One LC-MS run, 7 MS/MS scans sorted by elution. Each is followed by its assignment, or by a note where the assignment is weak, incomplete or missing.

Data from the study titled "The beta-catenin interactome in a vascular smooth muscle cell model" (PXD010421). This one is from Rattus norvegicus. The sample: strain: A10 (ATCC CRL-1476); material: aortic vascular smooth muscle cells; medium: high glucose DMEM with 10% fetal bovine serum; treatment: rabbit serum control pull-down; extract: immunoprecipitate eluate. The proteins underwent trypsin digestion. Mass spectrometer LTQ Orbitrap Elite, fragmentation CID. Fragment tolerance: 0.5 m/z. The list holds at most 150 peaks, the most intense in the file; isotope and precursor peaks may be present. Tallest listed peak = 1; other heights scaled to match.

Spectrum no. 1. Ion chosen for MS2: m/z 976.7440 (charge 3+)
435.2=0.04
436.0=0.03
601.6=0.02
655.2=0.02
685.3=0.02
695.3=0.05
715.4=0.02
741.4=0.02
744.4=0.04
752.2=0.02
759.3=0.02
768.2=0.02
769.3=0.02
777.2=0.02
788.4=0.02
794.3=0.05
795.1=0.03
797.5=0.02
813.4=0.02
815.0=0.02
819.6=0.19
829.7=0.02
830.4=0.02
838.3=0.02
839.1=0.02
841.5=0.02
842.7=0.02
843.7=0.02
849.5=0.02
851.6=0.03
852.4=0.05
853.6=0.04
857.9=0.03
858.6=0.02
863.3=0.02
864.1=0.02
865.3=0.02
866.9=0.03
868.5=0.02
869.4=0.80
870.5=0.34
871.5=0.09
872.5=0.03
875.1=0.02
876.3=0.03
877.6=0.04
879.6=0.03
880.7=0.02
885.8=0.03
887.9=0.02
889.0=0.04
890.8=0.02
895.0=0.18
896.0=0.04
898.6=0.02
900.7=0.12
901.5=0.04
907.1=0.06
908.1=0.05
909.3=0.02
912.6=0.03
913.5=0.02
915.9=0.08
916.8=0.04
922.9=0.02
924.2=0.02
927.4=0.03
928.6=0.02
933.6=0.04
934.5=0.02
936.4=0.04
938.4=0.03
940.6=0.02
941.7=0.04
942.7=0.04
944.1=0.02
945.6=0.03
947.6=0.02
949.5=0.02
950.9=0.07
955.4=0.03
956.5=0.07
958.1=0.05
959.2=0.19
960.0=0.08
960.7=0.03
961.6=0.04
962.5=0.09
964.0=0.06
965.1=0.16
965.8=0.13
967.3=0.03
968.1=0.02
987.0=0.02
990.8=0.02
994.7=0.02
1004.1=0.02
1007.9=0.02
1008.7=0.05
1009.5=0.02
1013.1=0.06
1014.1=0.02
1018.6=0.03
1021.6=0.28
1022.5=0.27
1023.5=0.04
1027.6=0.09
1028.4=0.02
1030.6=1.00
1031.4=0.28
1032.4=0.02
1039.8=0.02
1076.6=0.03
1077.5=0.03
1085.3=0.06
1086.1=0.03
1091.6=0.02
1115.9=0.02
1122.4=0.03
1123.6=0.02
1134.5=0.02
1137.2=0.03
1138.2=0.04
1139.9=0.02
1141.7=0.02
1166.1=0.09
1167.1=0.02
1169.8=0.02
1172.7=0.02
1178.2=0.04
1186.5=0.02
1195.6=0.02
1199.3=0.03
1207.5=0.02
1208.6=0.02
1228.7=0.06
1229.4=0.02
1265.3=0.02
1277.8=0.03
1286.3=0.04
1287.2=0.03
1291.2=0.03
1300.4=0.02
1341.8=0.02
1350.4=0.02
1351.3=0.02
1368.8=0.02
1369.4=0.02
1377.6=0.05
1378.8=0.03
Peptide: NDQDTWDYTNPNLSGQGDPGSNPNKR with a potassium ion in place of a proton (+37.956 Da); the site is not settled
Estimated probability: 0.40
Not ruled out: -
Peaks accounted for: y8 (869.4); y19(2+) (1027.6); y22(3+) (819.6); y24(3+) (900.7); b18(2+) (1030.6); b18-H2O(2+) (1021.6); y8 13C (870.5)

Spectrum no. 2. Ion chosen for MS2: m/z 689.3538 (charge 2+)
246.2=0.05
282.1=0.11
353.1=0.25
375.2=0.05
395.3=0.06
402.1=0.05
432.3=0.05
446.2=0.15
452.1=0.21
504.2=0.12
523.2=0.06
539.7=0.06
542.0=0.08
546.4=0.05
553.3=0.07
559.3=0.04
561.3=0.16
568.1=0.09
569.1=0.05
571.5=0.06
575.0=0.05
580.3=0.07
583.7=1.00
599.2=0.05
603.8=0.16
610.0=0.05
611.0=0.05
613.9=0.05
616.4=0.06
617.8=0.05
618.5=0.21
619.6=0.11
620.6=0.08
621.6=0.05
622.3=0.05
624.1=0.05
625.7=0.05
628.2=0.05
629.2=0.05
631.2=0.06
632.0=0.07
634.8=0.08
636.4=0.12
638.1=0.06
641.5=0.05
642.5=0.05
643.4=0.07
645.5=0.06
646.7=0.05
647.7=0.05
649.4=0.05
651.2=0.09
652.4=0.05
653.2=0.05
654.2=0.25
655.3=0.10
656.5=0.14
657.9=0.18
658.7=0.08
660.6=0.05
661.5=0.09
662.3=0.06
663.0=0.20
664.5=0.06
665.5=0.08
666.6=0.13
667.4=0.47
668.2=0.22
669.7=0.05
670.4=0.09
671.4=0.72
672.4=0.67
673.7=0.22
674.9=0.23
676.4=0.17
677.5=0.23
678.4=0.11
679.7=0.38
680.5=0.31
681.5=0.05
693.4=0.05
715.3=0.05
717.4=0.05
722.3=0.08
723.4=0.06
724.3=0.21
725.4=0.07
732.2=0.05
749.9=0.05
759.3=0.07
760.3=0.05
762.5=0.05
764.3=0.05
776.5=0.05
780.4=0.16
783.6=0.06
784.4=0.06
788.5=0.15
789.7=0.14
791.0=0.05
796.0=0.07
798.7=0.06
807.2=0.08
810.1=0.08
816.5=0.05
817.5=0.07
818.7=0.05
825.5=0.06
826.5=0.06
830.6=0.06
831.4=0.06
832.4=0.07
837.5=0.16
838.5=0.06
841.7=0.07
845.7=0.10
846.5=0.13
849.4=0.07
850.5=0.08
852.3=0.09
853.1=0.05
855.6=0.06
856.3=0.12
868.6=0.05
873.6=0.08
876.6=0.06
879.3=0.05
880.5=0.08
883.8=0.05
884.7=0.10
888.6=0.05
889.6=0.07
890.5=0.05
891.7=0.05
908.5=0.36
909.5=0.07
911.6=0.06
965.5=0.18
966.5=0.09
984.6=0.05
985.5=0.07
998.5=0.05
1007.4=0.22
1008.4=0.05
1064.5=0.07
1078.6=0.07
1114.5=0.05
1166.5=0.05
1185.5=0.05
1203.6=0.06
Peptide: E(+57.02)LAVQIYEEAR
Estimated probability: 0.30
Not ruled out: (+57.02)-ELAVQIYEEAR, probability 0.05
Positional isomers that this scan does not fully resolve.
Peaks accounted for, assuming the first: y2 (246.2); y3 (375.2); y4 (504.2); y5 (667.4); y6 (780.4); y7 (908.5); y8 (1007.4); y9 (1078.6); b10 (1203.6); y6-H2O (762.5); b2-H2O (282.1); b3-H2O (353.1); b4-H2O (452.1); b6-H2O (693.4); b8-H2O (985.5); b9-H2O (1114.5); y5 13C (668.2); y7 13C (909.5); y8 13C (1008.4)

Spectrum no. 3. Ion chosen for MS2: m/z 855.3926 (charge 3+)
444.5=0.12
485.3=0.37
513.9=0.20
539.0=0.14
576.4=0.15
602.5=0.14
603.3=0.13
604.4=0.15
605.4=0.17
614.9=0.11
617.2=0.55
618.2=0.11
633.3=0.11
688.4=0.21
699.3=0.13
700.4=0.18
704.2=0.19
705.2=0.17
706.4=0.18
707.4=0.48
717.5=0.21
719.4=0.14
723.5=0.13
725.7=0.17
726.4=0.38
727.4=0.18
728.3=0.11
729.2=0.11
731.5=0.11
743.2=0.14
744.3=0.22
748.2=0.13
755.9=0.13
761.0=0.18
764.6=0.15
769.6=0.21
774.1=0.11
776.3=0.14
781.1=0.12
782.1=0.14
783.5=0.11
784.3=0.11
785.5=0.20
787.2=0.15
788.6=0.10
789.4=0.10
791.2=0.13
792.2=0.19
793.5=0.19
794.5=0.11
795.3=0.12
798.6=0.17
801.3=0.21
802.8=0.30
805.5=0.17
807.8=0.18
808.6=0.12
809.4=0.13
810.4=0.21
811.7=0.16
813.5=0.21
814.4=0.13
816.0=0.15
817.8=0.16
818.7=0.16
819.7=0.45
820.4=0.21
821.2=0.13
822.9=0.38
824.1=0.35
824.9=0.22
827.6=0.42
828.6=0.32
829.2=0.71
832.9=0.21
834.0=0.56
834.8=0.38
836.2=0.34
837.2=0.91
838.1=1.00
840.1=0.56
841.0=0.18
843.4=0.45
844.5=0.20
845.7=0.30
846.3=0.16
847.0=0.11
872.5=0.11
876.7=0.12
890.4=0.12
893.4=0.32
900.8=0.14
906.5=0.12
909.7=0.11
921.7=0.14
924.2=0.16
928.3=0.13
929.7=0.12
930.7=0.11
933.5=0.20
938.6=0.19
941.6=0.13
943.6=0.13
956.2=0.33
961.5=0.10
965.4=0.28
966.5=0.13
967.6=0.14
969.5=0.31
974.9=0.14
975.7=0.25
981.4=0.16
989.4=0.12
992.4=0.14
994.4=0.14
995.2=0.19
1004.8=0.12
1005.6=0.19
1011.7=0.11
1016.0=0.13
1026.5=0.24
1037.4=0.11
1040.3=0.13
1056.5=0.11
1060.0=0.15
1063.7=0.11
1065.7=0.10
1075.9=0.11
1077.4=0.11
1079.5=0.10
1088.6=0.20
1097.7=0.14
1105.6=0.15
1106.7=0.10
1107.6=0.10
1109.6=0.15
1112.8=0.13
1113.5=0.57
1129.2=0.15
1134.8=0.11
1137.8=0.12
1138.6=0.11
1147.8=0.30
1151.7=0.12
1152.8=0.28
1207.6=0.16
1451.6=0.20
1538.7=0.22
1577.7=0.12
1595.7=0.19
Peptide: (+57.02)-NVM(+15.99)SAFGLTDDQVSGPPSAPTEDR
Estimated probability: 0.30
Not ruled out: -
Peaks accounted for: y5 (617.2); y6 (688.4); y8 (872.5); y9 (969.5); y9(2+) (485.3); y10 (1026.5); y11 (1113.5); y16(2+) (836.2); y18(2+) (921.7); y19(2+) (995.2); y22(2+) (1147.8); b8 (893.4); b9 (994.4); b10 (1109.6); b13 (1451.6); b13(2+) (726.4); b14 (1538.7); b15 (1595.7); b15(2+) (798.6); b16(2+) (847.0); b16-H2O(2+) (838.1); y5 13C (618.2)

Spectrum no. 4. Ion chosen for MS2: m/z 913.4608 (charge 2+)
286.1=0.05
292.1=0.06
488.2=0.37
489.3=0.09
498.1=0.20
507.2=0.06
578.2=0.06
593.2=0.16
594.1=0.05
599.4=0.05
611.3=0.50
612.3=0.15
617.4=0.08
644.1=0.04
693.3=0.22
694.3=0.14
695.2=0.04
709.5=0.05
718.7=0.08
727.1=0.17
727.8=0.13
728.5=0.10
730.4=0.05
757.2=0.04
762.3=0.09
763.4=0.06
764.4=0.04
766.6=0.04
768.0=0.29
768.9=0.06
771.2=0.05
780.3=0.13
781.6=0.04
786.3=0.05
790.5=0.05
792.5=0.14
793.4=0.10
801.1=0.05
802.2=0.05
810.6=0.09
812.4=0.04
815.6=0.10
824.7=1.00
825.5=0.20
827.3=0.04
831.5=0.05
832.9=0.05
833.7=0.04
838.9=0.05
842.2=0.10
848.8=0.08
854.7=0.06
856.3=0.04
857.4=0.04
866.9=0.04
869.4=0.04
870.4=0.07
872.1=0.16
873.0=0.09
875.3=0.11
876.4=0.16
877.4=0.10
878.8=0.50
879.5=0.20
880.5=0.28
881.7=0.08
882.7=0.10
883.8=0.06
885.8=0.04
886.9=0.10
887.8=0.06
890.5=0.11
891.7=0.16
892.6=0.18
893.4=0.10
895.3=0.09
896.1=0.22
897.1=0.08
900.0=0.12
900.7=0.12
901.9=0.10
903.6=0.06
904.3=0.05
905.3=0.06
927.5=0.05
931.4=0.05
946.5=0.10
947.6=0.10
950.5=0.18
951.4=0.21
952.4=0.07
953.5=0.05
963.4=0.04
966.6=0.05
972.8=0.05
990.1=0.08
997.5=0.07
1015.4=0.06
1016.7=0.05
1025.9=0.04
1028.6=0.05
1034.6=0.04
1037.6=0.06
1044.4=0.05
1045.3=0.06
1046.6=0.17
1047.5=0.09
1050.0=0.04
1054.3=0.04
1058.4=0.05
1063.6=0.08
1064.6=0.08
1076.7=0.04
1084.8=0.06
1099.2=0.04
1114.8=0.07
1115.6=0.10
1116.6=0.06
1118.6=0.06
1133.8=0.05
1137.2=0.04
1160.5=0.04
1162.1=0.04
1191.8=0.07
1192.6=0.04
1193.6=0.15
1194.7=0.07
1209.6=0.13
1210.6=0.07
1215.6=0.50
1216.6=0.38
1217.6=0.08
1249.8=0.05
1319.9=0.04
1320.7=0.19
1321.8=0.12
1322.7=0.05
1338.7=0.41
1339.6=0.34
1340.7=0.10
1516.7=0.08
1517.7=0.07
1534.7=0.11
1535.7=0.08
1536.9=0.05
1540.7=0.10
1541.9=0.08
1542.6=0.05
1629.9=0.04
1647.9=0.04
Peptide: ERPDLPPIQYEPVLC(+57.02)
Estimated probability: 0.99
Not ruled out: -
Peaks accounted for: y2 (292.1); y4 (488.2); y5 (617.4); y6 (780.3); y10 (1215.6); y13 (1540.7); y14(2+) (848.8); b2 (286.1); b4 (498.1); b5 (611.3); b9 (1046.6); b10 (1209.6); b11 (1338.7); b13 (1534.7); b13(2+) (768.0); b14 (1647.9); b14(2+) (824.7); y6-H2O (762.3); b5-H2O (593.2); b9-H2O (1028.6); b10-NH3 (1192.6); b11-H2O (1320.7); b13-H2O (1516.7); y4 13C (489.3); b5-H2O 13C (594.1); b5 13C (612.3); b9 13C (1047.5); b10 13C (1210.6); y10 13C (1216.6); b11-H2O 13C (1321.8); b11 13C (1339.6); b13 13C (1535.7); y13 13C (1541.9)

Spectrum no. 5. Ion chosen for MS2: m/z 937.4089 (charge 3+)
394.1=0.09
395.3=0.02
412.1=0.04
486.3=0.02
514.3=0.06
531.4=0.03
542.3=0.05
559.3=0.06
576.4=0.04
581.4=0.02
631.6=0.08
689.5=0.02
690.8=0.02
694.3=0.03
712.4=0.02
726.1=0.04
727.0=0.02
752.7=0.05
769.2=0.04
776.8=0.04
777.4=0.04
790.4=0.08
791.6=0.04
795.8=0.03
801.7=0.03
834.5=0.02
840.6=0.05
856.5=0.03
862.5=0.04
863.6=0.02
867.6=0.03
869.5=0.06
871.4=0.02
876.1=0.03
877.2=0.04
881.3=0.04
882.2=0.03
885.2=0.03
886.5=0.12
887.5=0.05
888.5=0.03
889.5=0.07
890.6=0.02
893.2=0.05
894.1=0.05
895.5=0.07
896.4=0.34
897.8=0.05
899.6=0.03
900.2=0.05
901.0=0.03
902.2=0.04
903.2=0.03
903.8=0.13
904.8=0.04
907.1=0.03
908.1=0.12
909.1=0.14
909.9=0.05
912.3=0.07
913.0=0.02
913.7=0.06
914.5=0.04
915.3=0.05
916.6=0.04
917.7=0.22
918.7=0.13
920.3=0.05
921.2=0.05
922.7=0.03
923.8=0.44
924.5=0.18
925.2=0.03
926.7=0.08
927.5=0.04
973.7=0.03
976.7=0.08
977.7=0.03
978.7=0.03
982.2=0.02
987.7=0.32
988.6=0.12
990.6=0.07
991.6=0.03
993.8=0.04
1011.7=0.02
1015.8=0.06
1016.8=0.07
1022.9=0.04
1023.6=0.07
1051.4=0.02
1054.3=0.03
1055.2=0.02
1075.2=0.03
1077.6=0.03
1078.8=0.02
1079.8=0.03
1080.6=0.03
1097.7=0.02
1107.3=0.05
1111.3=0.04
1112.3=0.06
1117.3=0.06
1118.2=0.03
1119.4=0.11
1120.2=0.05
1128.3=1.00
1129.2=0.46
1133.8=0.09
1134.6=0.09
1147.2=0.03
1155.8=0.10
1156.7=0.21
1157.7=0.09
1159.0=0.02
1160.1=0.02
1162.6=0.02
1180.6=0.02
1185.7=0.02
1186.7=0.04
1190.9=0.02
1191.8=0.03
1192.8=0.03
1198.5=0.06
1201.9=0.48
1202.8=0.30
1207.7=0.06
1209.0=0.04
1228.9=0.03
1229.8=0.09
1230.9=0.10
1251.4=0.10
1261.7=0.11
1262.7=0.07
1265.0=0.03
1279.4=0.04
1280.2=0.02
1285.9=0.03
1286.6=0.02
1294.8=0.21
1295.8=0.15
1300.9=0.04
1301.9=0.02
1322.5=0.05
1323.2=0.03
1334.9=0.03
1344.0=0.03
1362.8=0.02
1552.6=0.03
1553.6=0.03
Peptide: SKPADSDSDDDPLEAFMAEVEDQAAR at M+1
Estimated probability: 0.30
Not ruled out: -
Peaks accounted for: y8 (917.7); y16(2+) (896.4); b9 (903.8); b11 (1133.8); b12 (1230.9); b13 (1344.0); b9-NH3 (886.5); b9-NH3 13C (887.5); b9 13C (904.8); y8 13C (918.7)

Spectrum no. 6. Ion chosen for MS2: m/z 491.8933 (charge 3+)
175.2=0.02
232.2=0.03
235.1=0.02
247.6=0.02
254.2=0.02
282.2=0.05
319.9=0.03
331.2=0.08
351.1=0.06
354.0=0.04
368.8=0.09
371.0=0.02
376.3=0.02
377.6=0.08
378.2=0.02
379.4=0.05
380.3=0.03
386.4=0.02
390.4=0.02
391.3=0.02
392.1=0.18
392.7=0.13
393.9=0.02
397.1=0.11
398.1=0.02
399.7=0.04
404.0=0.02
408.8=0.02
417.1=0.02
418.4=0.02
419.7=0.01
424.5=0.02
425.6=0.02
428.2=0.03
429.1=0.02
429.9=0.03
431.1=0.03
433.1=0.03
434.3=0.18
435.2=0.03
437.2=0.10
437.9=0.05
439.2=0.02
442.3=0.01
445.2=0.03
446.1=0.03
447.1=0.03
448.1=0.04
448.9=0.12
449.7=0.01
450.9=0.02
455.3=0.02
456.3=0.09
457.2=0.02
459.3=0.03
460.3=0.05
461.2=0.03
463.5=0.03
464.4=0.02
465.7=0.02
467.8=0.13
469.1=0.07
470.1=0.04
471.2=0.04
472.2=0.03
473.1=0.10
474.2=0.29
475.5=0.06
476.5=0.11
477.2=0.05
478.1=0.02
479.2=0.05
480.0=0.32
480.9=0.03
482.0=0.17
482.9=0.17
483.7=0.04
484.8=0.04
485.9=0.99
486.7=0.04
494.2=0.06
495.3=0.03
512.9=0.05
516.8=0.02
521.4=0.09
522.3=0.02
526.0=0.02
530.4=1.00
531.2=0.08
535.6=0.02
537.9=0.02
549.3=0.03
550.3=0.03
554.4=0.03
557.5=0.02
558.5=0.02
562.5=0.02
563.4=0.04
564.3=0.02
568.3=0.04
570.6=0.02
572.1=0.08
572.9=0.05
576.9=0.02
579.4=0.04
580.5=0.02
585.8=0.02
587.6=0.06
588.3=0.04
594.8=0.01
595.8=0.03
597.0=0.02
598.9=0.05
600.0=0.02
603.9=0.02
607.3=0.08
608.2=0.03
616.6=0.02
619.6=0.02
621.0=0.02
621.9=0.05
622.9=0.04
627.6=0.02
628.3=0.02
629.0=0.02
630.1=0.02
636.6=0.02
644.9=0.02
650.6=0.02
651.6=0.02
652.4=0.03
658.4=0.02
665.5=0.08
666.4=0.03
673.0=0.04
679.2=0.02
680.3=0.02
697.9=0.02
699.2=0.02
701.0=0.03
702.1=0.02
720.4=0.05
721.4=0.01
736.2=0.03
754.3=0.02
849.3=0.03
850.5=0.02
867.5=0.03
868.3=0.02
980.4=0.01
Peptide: EGLDWDLIYVGR with a calcium ion in place of two protons (+37.947 Da) (unlocalised)
Estimated probability: 0.90
Not ruled out: -
Peaks accounted for: y1 (175.2); y2 (232.2); y3 (331.2); y4 (494.2); y5 (607.3); y6 (720.4); y7(2+) (437.2); y8(2+) (530.4); b6 (754.3); b6(2+) (377.6); b7 (867.5); b7(2+) (434.3); b9(2+) (572.1); y8-H2O(2+) (521.4); b4-H2O (397.1); b6-H2O(2+) (368.8); b8-H2O(2+) (482.0); precursor-H2O(3+) (485.9); b4-H2O 13C (398.1); y5 13C (608.2); y6 13C (721.4); b7 13C (868.3)

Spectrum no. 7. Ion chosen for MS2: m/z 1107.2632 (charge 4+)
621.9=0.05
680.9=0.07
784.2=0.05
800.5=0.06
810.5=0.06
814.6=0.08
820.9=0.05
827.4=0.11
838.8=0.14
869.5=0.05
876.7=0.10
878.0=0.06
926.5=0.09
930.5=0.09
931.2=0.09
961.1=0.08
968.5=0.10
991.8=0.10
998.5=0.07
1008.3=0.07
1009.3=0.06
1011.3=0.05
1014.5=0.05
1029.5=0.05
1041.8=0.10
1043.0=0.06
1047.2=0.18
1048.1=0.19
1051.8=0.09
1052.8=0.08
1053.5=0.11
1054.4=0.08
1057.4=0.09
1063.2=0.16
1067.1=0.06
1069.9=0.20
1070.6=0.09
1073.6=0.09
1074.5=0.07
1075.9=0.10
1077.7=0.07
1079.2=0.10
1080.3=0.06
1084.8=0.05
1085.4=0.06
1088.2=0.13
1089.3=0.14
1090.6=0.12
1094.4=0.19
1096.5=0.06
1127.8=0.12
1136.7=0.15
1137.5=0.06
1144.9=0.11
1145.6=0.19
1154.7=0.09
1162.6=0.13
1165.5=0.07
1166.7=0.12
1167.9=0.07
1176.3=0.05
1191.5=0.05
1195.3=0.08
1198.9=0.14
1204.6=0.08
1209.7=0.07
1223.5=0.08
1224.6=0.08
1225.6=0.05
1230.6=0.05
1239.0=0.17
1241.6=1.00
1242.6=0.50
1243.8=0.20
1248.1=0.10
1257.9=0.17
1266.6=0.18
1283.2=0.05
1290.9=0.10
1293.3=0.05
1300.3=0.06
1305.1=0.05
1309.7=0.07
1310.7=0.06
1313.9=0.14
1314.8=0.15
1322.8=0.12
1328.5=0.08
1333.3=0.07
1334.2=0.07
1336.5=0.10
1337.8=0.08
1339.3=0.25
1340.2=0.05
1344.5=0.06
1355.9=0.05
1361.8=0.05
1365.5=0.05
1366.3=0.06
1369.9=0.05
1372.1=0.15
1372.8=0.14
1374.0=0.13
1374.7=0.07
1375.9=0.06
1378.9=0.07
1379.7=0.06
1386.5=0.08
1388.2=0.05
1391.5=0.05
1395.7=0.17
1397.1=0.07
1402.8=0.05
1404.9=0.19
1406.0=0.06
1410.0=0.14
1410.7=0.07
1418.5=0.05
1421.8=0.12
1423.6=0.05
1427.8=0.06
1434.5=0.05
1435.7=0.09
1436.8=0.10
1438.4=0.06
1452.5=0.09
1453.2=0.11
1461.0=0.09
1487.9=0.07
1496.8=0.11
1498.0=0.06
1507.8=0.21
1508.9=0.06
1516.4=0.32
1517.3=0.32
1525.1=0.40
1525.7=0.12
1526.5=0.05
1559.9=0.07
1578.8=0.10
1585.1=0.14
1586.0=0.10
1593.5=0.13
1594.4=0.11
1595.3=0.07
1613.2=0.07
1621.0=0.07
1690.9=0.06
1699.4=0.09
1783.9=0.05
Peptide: unassigned